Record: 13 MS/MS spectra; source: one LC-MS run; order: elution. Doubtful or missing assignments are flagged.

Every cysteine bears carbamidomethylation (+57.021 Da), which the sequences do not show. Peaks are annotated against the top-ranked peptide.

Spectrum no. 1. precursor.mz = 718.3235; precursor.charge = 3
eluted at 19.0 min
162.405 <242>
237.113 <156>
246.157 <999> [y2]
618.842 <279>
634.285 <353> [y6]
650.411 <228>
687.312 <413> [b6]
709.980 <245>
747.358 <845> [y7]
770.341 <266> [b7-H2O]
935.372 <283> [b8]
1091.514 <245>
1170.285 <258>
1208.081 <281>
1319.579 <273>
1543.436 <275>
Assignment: ATRNEDTM(+15.99)VNQELADSDAR at M+1
Reliability: 90%

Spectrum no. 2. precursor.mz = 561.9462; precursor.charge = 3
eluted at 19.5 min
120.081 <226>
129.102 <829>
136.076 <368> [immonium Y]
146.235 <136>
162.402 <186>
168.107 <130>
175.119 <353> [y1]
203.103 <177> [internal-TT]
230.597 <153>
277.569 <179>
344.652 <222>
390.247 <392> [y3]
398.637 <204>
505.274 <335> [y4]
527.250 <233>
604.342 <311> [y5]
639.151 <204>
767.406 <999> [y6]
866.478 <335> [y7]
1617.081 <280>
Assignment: SGETTENVVYVN(+0.98)SKR
Reliability: 90%

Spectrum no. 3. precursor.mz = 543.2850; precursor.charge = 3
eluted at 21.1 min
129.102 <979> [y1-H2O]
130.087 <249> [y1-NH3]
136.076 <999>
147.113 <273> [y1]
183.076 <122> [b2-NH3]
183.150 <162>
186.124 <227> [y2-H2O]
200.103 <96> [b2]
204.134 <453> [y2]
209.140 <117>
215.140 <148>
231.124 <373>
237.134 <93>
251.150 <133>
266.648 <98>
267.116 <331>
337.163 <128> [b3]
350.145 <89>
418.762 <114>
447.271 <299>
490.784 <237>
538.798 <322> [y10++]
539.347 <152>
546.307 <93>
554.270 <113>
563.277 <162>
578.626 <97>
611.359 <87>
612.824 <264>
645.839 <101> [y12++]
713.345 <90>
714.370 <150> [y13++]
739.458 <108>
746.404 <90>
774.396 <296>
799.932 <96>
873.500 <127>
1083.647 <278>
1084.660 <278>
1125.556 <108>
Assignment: AQHVDLRATMSNVGK at M+1
Reliability: 90%

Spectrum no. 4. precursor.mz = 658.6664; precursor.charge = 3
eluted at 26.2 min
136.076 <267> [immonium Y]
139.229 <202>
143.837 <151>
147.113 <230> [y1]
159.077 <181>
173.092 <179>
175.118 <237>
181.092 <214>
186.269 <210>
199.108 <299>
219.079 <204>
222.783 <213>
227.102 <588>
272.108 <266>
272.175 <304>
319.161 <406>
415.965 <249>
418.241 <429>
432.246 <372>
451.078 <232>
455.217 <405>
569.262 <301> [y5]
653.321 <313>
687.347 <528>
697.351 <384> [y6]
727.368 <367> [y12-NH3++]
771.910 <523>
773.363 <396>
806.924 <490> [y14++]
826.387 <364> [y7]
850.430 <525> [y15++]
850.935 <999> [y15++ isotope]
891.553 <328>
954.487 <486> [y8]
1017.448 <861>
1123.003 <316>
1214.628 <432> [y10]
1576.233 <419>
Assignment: AAMSAAQQFIKEKGYSDK at M+1
Reliability: 90%

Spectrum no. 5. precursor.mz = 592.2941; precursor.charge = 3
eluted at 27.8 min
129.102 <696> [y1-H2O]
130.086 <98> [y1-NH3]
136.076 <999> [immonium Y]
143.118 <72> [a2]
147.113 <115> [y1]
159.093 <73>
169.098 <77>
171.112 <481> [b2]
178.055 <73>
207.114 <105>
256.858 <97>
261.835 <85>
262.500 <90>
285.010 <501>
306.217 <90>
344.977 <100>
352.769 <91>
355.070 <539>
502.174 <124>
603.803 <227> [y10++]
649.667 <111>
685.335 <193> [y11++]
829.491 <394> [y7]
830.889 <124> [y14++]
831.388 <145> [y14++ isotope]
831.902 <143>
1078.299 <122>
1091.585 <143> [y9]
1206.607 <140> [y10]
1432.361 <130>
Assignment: LGAYYDMMKDRPSVK at M+1
Reliability: 99%

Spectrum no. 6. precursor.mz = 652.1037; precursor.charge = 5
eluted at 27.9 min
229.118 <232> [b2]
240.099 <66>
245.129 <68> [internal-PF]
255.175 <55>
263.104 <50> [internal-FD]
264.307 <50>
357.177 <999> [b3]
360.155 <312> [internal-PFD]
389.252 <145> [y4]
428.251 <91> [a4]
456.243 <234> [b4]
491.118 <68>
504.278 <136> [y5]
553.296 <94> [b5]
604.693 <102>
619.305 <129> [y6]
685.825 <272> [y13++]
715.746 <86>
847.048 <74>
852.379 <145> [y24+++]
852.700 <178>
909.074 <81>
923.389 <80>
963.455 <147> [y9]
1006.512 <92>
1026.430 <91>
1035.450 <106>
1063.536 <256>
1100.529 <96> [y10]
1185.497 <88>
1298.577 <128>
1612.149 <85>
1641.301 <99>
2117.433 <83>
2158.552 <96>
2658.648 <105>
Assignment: VEQVPFDASTLHSNNNMAAQHNMVDDGKGK at M+2
Reliability: 35%
Alternative assignments: VEQVPFDASTLHSNN(+0.98)NMAAQHNMVDDGKGK at M+1, 20%; VEQVPFDASTLHSN(+0.98)NNMAAQHNMVDDGKGK at M+1, 20%; VEQVPFDASTLHSNNN(+0.98)MAAQHNMVDDGKGK at M+1, 15%

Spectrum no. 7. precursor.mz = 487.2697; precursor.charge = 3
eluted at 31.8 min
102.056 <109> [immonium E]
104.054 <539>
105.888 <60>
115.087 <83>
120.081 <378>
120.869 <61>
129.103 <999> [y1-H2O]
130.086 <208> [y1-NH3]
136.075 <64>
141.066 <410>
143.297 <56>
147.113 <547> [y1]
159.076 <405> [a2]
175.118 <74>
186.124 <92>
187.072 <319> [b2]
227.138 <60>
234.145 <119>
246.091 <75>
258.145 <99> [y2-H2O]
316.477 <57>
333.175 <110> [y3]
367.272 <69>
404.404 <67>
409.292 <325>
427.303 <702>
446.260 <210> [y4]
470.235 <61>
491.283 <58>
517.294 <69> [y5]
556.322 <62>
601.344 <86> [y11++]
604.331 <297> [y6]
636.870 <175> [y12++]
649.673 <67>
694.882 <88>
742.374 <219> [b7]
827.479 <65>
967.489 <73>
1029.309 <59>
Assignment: ADALRQSLSALGEK at M+1
Reliability: 99%

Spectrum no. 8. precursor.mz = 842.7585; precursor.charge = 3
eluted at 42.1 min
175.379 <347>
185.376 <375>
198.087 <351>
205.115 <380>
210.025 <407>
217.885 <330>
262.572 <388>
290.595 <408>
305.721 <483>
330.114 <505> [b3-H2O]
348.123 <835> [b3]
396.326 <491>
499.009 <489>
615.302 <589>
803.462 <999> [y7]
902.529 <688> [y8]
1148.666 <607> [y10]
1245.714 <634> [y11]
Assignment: MSEVVEKDGSM(+15.99)APFVVSVQQLTK at M+1
Reliability: 60%
Alternative assignments: another sequence or form, 40%

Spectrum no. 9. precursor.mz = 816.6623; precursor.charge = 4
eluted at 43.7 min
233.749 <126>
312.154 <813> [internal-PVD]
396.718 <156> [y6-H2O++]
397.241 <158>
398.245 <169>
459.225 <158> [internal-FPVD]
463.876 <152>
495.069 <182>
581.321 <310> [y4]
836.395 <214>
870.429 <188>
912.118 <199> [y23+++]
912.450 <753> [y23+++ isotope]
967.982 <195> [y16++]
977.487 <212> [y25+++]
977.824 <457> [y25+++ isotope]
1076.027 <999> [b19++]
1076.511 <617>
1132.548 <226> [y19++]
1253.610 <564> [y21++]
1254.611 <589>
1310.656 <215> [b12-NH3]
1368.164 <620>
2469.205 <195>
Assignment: ALFPVDINQLSENHLRSESEATQTFMKR at M+2
Reliability: 65%
Alternative assignments: ALFPVDIN(+0.98)QLSENHLRSESEATQTFMKR at M+1, 20%; another sequence or form, 15%

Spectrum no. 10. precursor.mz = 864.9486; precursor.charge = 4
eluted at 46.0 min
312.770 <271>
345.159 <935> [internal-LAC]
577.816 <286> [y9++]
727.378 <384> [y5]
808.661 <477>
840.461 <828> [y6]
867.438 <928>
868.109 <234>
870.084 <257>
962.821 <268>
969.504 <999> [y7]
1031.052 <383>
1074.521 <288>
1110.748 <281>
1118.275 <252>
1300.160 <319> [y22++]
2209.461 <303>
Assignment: LLACIASKPGQCGRVDGYILEGKELEFYLR at M+1
Reliability: 60%
Alternative assignments: another sequence or form, 40%

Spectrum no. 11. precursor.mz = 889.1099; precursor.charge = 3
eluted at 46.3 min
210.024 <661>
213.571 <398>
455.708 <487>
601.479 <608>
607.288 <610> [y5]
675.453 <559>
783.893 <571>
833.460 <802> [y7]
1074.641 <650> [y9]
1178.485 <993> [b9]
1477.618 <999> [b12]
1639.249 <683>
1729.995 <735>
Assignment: YSNRMYAYEPSDIKLLLSNMQK at M+1
Reliability: 60%
Alternative assignments: another sequence or form, 40%

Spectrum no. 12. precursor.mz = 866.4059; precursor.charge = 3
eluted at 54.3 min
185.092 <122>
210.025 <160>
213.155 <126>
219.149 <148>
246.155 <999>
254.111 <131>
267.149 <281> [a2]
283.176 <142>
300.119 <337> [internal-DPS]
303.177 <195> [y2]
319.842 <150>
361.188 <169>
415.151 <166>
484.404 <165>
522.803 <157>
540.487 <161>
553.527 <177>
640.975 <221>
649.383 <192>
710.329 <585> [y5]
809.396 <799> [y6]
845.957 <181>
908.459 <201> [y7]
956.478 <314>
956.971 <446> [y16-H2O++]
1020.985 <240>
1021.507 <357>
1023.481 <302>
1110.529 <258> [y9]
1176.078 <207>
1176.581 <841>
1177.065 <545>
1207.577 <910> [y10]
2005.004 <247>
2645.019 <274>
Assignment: FFQEN(+0.98)KYFGLDPSDVVMFEQR
Reliability: 70%
Alternative assignments: FFQ(+0.98)ENKYFGLDPSDVVMFEQR, 10%; FFQENKYFGLDPSDVVMFEQR at M+1, 5%

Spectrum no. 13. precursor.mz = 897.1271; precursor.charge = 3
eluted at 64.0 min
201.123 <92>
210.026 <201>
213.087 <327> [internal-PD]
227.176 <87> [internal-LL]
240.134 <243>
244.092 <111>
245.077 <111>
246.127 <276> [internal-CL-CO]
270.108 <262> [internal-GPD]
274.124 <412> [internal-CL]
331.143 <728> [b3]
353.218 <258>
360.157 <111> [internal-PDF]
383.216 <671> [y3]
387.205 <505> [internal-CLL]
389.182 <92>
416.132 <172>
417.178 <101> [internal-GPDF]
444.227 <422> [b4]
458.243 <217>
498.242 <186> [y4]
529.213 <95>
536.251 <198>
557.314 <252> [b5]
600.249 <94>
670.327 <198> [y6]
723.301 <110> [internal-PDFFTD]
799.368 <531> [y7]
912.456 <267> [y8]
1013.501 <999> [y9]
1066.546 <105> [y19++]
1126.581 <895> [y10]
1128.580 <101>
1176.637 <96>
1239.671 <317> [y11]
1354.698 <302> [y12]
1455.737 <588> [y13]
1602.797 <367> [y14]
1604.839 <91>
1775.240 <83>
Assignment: AVCLLLGPDFFTDIITIETADHAR at M+1
Reliability: 99%

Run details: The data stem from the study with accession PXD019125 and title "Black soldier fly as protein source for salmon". Origin (species): Salmo salar. The study tested how diets with graded levels of black soldier fly larvae meal or paste, replacing part of the protein of a fishmeal and plant protein control diet, affect gut health, immune response and the skin mucus proteome of pre-smolt Atlantic salmon. Seven diets (two controls, three larvae meal levels, two larvae paste levels) were fed to triplicate tanks for seven weeks, and skin mucus from three fish per diet was analysed by label-free proteomics. Protease used: trypsin. Data were collected with HCD fragmentation on Q Exactive.